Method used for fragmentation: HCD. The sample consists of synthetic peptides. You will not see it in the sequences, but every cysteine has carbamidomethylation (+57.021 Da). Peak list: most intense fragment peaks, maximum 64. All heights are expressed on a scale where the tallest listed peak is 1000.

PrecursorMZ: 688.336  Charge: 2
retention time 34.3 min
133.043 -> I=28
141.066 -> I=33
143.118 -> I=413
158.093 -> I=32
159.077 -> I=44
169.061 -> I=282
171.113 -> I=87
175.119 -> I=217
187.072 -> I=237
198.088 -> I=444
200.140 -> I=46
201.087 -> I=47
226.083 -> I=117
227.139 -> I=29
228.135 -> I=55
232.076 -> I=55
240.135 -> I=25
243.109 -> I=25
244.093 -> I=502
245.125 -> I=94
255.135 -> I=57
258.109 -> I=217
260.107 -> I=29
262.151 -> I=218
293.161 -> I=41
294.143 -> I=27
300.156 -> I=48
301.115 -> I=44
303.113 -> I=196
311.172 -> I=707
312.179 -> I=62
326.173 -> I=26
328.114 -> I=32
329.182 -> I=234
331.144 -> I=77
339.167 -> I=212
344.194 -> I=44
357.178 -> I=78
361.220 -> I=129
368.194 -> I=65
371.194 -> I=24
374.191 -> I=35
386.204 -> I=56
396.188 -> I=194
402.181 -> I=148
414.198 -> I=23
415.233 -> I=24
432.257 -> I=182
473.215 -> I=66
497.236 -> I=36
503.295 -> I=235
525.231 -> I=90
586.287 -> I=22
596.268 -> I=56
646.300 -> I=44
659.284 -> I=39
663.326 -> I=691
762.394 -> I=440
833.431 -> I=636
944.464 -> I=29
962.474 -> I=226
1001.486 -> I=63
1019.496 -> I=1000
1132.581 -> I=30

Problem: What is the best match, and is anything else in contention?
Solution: EGGIGEAVCAAVSR - confident, 99%

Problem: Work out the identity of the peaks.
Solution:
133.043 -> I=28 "C(cam) immonium"
141.066 -> I=33 "unassigned"
143.118 -> I=413 "int GI-CO"
158.093 -> I=32 "y(1)-NH3"
159.077 -> I=44 "a(2)"
169.061 -> I=282 "b(2)-H2O"
171.113 -> I=87 "int GI"
175.119 -> I=217 "y(1)"
187.072 -> I=237 "b(2)"
198.088 -> I=444 "unassigned"
200.140 -> I=46 "unassigned"
201.087 -> I=47 "int EA"
226.083 -> I=117 "b(3)-H2O"
227.139 -> I=29 "unassigned"
228.135 -> I=55 "int GGI"
232.076 -> I=55 "int CA"
240.135 -> I=25 "unassigned"
243.109 -> I=25 "unassigned"
244.093 -> I=502 "b(3)"
245.125 -> I=94 "y(2)-NH3"
255.135 -> I=57 "unassigned"
258.109 -> I=217 "int GEA"
260.107 -> I=29 "int VC"
262.151 -> I=218 "y(2)"
293.161 -> I=41 "unassigned"
294.143 -> I=27 "unassigned"
300.156 -> I=48 "int IGE"
301.115 -> I=44 "unassigned"
303.113 -> I=196 "int CAA"
311.172 -> I=707 "unassigned"
312.179 -> I=62 "unassigned"
326.173 -> I=26 "unassigned"
328.114 -> I=32 "unassigned"
329.182 -> I=234 "a(4)"
331.144 -> I=77 "int AVC"
339.167 -> I=212 "b(4)-H2O"
344.194 -> I=44 "y(3)-NH3"
357.178 -> I=78 "b(4)"
361.220 -> I=129 "y(3)"
368.194 -> I=65 "unassigned"
371.194 -> I=24 "int IGEA"
374.191 -> I=35 "unassigned"
386.204 -> I=56 "a(5)"
396.188 -> I=194 "b(5)-H2O"
402.181 -> I=148 "int AVCA"
414.198 -> I=23 "b(5)"
415.233 -> I=24 "y(4)-NH3"
432.257 -> I=182 "y(4)"
473.215 -> I=66 "unassigned"
497.236 -> I=36 "unassigned"
503.295 -> I=235 "y(5)"
525.231 -> I=90 "b(6)-H2O"
586.287 -> I=22 "unassigned"
596.268 -> I=56 "b(7)-H2O"
646.300 -> I=44 "y(6)-NH3"
659.284 -> I=39 "unassigned"
663.326 -> I=691 "y(6)"
762.394 -> I=440 "y(7)"
833.431 -> I=636 "y(8)"
944.464 -> I=29 "y(9)-H2O"
962.474 -> I=226 "y(9)"
1001.486 -> I=63 "y(10)-H2O"
1019.496 -> I=1000 "y(10)"
1132.581 -> I=30 "y(11)"

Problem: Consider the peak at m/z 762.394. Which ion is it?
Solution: m/z 762.394 is labelled y(7), which refers to the last 7 residues (VCAAVSR), charge 1+.

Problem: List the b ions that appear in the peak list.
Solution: b2, b3, b4 and b5.

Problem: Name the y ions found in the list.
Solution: y1, y2, y3, y4, y5, y6, y7, y8, y9, y10 and y11.